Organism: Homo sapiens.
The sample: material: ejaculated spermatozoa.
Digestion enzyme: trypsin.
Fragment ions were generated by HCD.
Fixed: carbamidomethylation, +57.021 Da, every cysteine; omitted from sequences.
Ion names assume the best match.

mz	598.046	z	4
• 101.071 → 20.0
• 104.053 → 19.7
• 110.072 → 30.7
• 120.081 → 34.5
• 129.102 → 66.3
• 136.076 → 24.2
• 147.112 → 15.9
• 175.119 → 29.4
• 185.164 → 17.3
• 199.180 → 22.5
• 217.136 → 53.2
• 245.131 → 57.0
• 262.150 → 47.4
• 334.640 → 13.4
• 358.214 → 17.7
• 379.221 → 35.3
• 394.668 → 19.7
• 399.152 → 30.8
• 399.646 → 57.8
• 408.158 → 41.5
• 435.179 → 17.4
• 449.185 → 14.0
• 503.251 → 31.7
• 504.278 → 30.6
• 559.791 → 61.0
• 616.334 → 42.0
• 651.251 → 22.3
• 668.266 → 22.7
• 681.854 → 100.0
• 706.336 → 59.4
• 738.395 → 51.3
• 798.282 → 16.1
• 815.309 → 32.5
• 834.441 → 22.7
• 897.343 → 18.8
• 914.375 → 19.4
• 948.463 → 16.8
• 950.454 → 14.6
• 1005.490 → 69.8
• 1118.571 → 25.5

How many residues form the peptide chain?
It has 21 residues.

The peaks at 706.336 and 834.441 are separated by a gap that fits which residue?
The gap amounts to 128.105; the matching residue is lysine (K) at residue mass 128.095.

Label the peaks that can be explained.
a1 101.071
immonium M 104.053
immonium H 110.072
y1 175.119
internal-IM-CO 217.136
internal-IM 245.131
y2 262.150
b6^2 334.640
internal-IML 358.214
b7-H2O^2 399.152
b7-NH3^2 399.646
b7^2 408.158
b4-H2O 449.185
y9^2 503.251
y4 504.278
y10^2 559.791
y11^2 616.334
b6-NH3 651.251
b6 668.266
y12^2 681.854
y6 706.336
y13^2 738.395
b7-NH3 798.282
b7 815.309
y7 834.441
b8-NH3 897.343
b8 914.375
y8 948.463
y9 1005.490
y10 1118.571

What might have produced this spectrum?
1. QHSNSNM(ox)VIMLIGNKSDLESR - 0.99